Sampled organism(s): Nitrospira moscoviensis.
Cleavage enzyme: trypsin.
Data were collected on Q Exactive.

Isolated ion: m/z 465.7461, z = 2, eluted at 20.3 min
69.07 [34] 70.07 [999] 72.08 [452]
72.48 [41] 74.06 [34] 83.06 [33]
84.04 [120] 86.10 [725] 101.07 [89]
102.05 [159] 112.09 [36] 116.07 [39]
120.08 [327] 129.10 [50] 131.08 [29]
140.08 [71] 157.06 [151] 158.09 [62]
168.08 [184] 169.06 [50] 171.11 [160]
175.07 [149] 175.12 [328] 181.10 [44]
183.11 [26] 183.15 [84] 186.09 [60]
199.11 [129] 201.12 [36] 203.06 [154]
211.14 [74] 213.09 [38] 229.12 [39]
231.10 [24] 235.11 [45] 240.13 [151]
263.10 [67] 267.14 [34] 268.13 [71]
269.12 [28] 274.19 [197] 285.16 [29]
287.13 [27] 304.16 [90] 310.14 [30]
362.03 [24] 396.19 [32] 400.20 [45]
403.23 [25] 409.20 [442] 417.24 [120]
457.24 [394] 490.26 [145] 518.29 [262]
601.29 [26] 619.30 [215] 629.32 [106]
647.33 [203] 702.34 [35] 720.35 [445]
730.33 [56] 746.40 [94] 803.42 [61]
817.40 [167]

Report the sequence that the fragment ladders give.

A neutral mass of 929.478 Da follows from the precursor at m/z 465.7461 with charge 2+.

In the y series, reading runs from the C-terminus and begins at water plus a proton (19.018):
y1 175.12: +156.10 = R
y2 274.19: +99.07 = V
y3 403.23: +129.04 = E
y4 490.26: +87.03 = S
y5 619.30: +129.04 = E
y6 720.35: +101.05 = T
y7 817.40: +97.05 = P
Delta mass, final y ion to intact peptide (MH+): 113.08 = L/I

The spectrum matches IPTESEVR, whose calculated mass is 929.482 Da. Note that the steps do not separate L from I.

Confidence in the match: 99%
Annotation: 175.12 = y_1, 274.19 = y_2, 403.23 = y_3, 490.26 = y_4, 619.30 = y_5, 720.35 = y_6, 817.40 = y_7, 409.20 = y_7++, 211.14 = b_2, 158.09 = y_1-NH3, 601.29 = y_5-H2O, 702.34 = y_6-H2O, 400.20 = y_7-H2O++, 183.15 = a_2, 171.11 = PT-CO internal, 181.10 = PT-H2O internal, 199.11 = PT internal, 201.12 = EV-CO internal, 213.09 = TE-H2O internal, 229.12 = EV internal, 231.10 = TE internal, 70.07 = imm(P), 72.08 = imm(V), 74.06 = imm(T), 84.04 = imm(E-H2O), 86.10 = imm(L/I), 102.05 = imm(E), 112.09 = imm(R-NH3)
Likely interfering peptide: QGVETLER/2 at m/z 466.24, with 186.09 = b_2, 285.16 = b_3, 304.16 = y_2, 417.24 = y_3, 518.29 = y_4, 647.33 = y_5, 746.40 = y_6, 803.42 = y_7